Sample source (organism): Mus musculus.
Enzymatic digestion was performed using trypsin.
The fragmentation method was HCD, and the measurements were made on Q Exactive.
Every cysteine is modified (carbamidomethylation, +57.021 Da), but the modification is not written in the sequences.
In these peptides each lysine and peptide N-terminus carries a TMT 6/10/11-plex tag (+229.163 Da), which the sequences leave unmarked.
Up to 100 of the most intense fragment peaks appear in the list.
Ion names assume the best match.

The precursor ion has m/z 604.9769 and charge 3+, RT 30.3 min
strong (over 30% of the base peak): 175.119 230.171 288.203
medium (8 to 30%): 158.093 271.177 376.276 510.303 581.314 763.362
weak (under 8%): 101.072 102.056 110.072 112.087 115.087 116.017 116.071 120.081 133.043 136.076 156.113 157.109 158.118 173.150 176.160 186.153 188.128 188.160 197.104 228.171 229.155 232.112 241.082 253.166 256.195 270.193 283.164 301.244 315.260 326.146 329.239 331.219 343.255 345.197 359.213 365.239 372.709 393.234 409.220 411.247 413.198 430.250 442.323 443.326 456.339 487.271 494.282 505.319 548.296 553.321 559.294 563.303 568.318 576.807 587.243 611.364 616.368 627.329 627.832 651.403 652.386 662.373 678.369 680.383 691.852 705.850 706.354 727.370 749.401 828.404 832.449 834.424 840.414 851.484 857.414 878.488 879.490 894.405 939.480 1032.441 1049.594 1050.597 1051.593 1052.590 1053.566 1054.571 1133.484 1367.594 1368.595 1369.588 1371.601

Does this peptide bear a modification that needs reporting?
No, none to report.

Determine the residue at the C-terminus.
Arginine [R].

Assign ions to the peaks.
102.056 is imm. E, 112.087 is imm. R-NH3, 133.043 is imm. C(cam), 136.076 is imm. Y, 157.109 is y1-H2O, 158.093 is y1-NH3, 175.119 is y1, 230.171 is cleaved tag, 270.193 is y2-H2O, 271.177 is y2-NH3, 288.203 is y2, 365.239 is a1, 393.234 is b1, 494.282 is b2, 553.321 is a3, 563.303 is b3-H2O, 576.807 is b8++, 581.314 is b3, 652.386 is a4, 662.373 is b4-H2O, 680.383 is b4, 705.850 is b10++, 706.354 is b10++ M+1, 763.362 is b11++, 840.414 is b5, 857.414 is y7-NH3, 939.480 is b6

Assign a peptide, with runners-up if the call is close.
YTSVCVGREEDIR
Estimated confidence: confident
Competing matches: none

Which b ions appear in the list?
b1, b2, b3, b4, b5, b6, b8, b10 and b11.

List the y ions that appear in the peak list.
y1 and y2.

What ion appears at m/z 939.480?
Peak at m/z 939.480, assigned b6: the first 6 residues (YTSVCV), charge 1+.